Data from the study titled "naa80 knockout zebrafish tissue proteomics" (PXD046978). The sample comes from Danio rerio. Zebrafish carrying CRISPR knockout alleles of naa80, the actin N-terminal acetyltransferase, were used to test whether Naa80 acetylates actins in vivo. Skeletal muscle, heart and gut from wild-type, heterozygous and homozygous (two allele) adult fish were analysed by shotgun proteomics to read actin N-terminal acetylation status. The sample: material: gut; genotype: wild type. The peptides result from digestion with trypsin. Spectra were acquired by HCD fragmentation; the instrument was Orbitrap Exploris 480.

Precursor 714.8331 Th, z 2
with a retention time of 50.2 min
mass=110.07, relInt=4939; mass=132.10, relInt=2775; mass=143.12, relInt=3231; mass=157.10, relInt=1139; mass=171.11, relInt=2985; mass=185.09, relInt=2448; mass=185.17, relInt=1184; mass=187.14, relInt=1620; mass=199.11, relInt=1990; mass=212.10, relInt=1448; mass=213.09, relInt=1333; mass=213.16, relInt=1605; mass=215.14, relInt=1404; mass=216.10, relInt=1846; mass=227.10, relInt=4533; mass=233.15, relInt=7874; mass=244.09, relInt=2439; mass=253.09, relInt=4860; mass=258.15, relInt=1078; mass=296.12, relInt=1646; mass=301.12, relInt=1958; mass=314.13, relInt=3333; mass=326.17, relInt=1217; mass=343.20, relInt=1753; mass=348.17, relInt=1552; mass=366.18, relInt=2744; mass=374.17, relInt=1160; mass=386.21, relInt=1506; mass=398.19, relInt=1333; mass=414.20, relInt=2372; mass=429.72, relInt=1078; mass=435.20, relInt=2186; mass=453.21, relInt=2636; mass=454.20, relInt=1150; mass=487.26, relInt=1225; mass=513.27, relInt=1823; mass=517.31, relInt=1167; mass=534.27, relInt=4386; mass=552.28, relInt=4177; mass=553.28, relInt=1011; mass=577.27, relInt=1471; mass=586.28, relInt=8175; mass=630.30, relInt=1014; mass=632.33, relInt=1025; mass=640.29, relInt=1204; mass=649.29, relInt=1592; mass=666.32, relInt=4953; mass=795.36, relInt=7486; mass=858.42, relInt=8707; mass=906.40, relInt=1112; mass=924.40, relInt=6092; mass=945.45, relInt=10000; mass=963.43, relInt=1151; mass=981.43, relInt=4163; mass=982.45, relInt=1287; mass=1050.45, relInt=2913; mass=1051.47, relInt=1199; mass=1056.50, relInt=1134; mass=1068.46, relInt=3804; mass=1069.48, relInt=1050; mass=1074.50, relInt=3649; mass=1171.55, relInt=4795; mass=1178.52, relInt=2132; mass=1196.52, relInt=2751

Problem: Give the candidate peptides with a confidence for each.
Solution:
1. HDLSVNEEGSQTI	99%

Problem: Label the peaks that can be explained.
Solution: [(110.07, "imm. H"), (132.10, "y1"), (215.14, "y2-H2O"), (216.10, "internal SQ"), (233.15, "y2"), (244.09, "internal NE"), (253.09, "b2"), (348.17, "b3-H2O"), (366.18, "b3"), (374.17, "internal GSQT"), (398.19, "b7(2+)"), (435.20, "b4-H2O"), (453.21, "b4"), (534.27, "b5-H2O"), (552.28, "b5"), (649.29, "b12(2+)"), (666.32, "b6"), (795.36, "b7"), (906.40, "b8-H2O"), (924.40, "b8"), (981.43, "b9"), (1050.45, "b10-H2O"), (1068.46, "b10"), (1196.52, "b11")]

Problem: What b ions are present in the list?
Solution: b2, b3, b4, b5, b6, b7, b8, b9, b10, b11 and b12.

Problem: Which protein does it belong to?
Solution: Elastase 3 like isoform X1 (ela3l, A0A8M9QDY3), residues 88 to 100.

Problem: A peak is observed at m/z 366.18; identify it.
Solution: The signal at m/z 366.18 is annotated b3: the first 3 residues (HDL), charge 1+.